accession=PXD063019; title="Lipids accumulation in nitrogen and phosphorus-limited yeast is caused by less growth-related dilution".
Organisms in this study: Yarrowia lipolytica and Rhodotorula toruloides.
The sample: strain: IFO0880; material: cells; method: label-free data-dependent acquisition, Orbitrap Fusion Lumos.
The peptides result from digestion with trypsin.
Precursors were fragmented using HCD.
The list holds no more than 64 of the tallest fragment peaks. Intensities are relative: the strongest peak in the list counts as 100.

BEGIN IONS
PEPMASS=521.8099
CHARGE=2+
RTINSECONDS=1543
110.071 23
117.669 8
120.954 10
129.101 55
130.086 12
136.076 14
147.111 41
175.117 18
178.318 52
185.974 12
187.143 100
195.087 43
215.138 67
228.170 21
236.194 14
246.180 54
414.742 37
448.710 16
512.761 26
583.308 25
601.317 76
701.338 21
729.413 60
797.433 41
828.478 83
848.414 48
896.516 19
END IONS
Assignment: TLVKPEEVK (confident)
Formula: C47H83N11O15 | Calculated monoisotopic mass: 1041.6070 Da | Explained intensity: 69% | Precursor neutral mass: 1041.605 Da | Residues the ladder does not order: T1-L2, P5-E7
Assignments: a2 (187.143), y7 (828.478), y5 (601.317), b2 (215.138), y6 (729.413), y1-H2O (129.101), y2 (246.180), b7 (797.433), y1 (147.111), y7^2 (414.742), y5-H2O (583.308), y2-H2O (228.170), b8 (896.516), y1-NH3 (130.086)